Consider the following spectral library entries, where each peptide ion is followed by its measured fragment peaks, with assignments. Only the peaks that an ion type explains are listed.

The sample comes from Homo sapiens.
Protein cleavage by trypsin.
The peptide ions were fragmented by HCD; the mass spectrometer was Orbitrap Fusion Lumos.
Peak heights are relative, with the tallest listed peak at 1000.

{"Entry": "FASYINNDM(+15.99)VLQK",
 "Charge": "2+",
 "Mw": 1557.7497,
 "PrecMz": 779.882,
 "mz_values": [136.075, 147.112, 191.117, 219.111, 223.106, 251.101, 258.143, 275.170, 288.133, 306.144, 322.138, 388.253, 451.195, 545.779, 771.365, 863.427, 913.467, 977.466, 1026.546, 1090.550, 1340.642],
 "intensity_values": [175, 178, 229, 307, 207, 118, 125, 122, 151, 191, 93, 107, 200, 147, 130, 255, 163, 1000, 126, 446, 232],
 "assignment": ["Imm-Y", "y1", "a2", "b2", "int. SY-CO", "int. SY", "y2-NH3", "y2", "b3-H2O", "b3", "int. ASY", "y3", "b4-H2O", "y9 2+", "prec-NH3 2+", "y7", "y8-CH4SO", "y8", "y9-CH4SO", "y9", "y11"]}
Assignment confidence: confident, 99%

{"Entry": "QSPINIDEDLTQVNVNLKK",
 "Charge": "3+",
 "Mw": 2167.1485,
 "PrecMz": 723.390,
 "mz_values": [188.102, 198.086, 199.070, 201.122, 216.096, 228.133, 229.117, 275.206, 296.122, 325.186, 360.101, 409.204, 502.333, 522.311, 523.248, 578.852, 601.399, 635.352, 636.330, 651.690, 652.024, 715.442, 717.382, 717.717, 758.398, 814.510, 814.942, 863.455, 863.951, 871.962, 925.539, 928.509, 929.005, 942.568, 977.029, 994.441, 1012.455, 1020.540, 1021.045, 1043.613, 1107.527, 1156.688, 1271.723, 1515.794],
 "intensity_values": [165, 117, 75, 151, 299, 78, 86, 64, 123, 209, 75, 58, 110, 79, 86, 77, 57, 68, 71, 369, 540, 286, 641, 1000, 341, 328, 312, 71, 113, 611, 72, 61, 102, 249, 934, 206, 80, 58, 95, 344, 138, 56, 96, 110],
 "assignment": ["a2", "b2-H2O", "b2-NH3", "int. ID-CO", "b2", "int. IN", "int. ID", "y2", "b3-NH3", "int. PIN", "int. DED", "b4-NH3", "y4", "y9 2+", "b5-NH3", "y10 2+", "y5", "b6-H2O", "b6-NH3", "y17 3+", "y17 3+ isotope", "y6", "prec-H2O 3+", "prec-NH3 3+", "y13 2+", "y7", "y14 2+", "y15-NH3 2+", "y15-NH3 2+ isotope", "y15 2+", "y8-NH3", "y16 2+", "y16 2+ isotope", "y8", "y17 2+", "b9-H2O", "b9", "y18 2+", "y18 2+ isotope", "y9", "b10-H2O", "y10", "y11", "y13"]}
Assignment confidence: confident, 99%

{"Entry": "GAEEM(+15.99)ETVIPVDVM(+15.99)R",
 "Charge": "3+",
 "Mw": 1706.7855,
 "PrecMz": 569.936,
 "mz_values": [169.132, 173.127, 175.118, 183.148, 197.128, 201.122, 211.142, 277.083, 312.153, 334.688, 357.224, 366.687, 411.223, 421.218, 423.228, 472.248, 477.198, 536.247, 635.316, 663.224, 668.368, 732.366, 746.261, 764.272, 845.329, 845.450, 863.339, 958.407, 976.415],
 "intensity_values": [44, 67, 27, 76, 64, 37, 27, 38, 50, 59, 26, 579, 34, 33, 29, 37, 33, 179, 94, 39, 409, 1000, 117, 96, 288, 57, 272, 53, 35],
 "assignment": ["int. PV-CO", "int. TV-CO", "y1", "int. IP-CO", "int. PV", "int. TV", "int. IP", "int. EM(+15.99)", "int. PVD", "y6-CH4SO 2+", "y3-CH4SO", "y6 2+", "int. PVDV", "y3", "y7 2+", "y4-CH4SO", "int. M(+15.99)ETV", "y4", "y5", "b6", "y6-CH4SO", "y6", "b7-H2O", "b7", "b8-H2O", "y7", "b8", "b9-H2O", "b9"]}
Assignment confidence: confident, 99%

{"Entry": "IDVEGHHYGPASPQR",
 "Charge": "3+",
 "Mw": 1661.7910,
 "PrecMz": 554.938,
 "mz_values": [175.118, 185.091, 201.122, 229.117, 328.179, 384.185, 400.227, 476.217, 478.898, 479.232, 487.260, 506.748, 517.240, 549.263, 575.278, 603.788, 655.348, 668.309, 712.370, 717.843, 766.848, 775.356, 788.366, 875.430, 1008.444, 1012.492],
 "intensity_values": [78, 41, 171, 384, 107, 60, 104, 55, 138, 150, 74, 50, 80, 53, 98, 204, 153, 298, 304, 749, 94, 1000, 68, 282, 49, 116],
 "assignment": ["y1", "int. SP", "a2", "b2", "y6 2+", "int. ASPQ", "y3", "b8 2+", "y13 3+", "y13 3+ isotope", "y4", "y9 2+", "y14 3+", "prec-NH3 3+", "y10 2+", "y11 2+", "y6", "y12 2+", "y7", "y13 2+", "y14-NH3 2+", "y14 2+", "b7", "y8", "b9", "y9"]}
Assignment confidence: confident, 99%